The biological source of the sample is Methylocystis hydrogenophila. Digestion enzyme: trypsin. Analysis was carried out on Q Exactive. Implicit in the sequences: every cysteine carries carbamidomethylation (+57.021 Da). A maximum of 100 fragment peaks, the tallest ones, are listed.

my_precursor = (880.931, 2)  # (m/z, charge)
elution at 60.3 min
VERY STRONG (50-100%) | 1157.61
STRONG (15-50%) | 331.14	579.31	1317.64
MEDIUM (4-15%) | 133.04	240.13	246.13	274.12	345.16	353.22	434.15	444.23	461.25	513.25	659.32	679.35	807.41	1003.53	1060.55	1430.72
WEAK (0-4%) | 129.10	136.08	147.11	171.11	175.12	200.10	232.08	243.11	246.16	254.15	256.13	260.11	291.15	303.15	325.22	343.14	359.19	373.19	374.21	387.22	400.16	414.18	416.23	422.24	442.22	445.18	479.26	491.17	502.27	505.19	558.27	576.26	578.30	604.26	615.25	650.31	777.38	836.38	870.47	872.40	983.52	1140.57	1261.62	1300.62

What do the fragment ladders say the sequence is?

For precursor m/z 880.931 and charge 2+: neutral mass 1759.847 Da.

For the y series, read from the C-terminus and start from water plus a proton (19.018):
y1 175.12: +156.10 = R
y2 246.16: +71.04 = A
y3 374.21: +128.05 = Q
y5 578.30: +204.09 = possibly F + G (order not shown)
y6 679.35: +101.05 = T
y7 807.41: +128.06 = Q
y9 1003.53: +196.12 = possibly P + V (order not shown)
y10 1060.55: +57.02 = G
y11 1157.61: +97.06 = P
y12 1317.64: +160.03 = C(+57.02)
y13 1430.72: +113.08 = L/I
From the last y ion up to MH+: 330.13 = a gap of unknown composition

b series, read from the N-terminus, beginning at a proton (1.007):
b2 171.11: +170.10 = possibly A + V, or G + L/I (order not shown)
b3 331.14: +160.03 = C(+57.02)
b4 444.23: +113.09 = L/I
b5 604.26: +160.03 = C(+57.02)

Putting the steps together: (170.10 Da)CLCPG(196.12 Da)QT(204.09 Da)QAR. This is not a full sequence. L is written for L/I.

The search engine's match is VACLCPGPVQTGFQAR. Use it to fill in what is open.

VA accounts for the 170.10 gap (calc. 170.106).
PV accounts for the 196.12 gap (calc. 196.121).
GF accounts for the 204.09 gap (calc. 204.090).
The whole peptide comes to 1759.850 Da, against 1759.847 measured.

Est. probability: 0.99
Assignments: 133.04 imm C(cam) | 171.11 b2 | 175.12 y1 | 200.10 internal-QA | 232.08 internal-AC | 246.13 internal-CL-CO | 246.16 y2 | 254.15 internal-GPV | 274.12 internal-CL | 303.15 a3 | 331.14 b3 | 345.16 internal-ACL | 374.21 y3 | 416.23 a4 | 434.15 internal-CLC | 444.23 b4 | 479.26 internal-PGPVQ | 502.27 y9^2 | 505.19 internal-ACLC | 576.26 a5 | 578.30 y5 | 579.31 y11^2 | 604.26 b5 | 650.31 y12-H2O^2 | 659.32 y12^2 | 679.35 y6 | 807.41 y7 | 1003.53 y9 | 1060.55 y10 | 1140.57 y11-NH3 | 1157.61 y11 | 1300.62 y12-NH3 | 1317.64 y12 | 1430.72 y13